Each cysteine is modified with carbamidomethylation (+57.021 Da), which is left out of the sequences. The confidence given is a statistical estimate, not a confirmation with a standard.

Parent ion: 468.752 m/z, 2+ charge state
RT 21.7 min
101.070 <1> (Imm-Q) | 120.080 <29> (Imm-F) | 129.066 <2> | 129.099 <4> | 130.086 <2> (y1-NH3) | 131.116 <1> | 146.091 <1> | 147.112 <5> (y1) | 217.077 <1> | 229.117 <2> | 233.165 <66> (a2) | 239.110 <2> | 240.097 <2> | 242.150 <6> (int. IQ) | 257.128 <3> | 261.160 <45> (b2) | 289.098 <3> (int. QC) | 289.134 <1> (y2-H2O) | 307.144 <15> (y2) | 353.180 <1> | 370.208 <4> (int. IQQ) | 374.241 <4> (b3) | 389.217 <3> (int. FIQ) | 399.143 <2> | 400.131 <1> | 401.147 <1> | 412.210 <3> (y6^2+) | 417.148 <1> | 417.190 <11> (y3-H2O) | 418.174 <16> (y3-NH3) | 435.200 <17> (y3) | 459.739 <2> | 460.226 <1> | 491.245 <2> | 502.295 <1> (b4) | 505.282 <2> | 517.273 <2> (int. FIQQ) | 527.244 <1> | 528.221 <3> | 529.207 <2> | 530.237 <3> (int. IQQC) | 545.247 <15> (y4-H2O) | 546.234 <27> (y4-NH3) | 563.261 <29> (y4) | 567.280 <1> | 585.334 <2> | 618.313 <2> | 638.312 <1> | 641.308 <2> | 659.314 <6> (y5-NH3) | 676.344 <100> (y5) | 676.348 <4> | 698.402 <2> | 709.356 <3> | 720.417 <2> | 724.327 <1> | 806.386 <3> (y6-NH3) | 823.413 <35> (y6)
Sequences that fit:
1. LFIQQCK (prob. 99%)
PTMs: only the fixed ones
Cleavages seen: 6 of 6
Taxon: Cicer arietinum
Stretches of unproven order: none

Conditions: The sample material stems from Cicer arietinum. The sample was digested using trypsin. Acquired on TripleTOF 6600.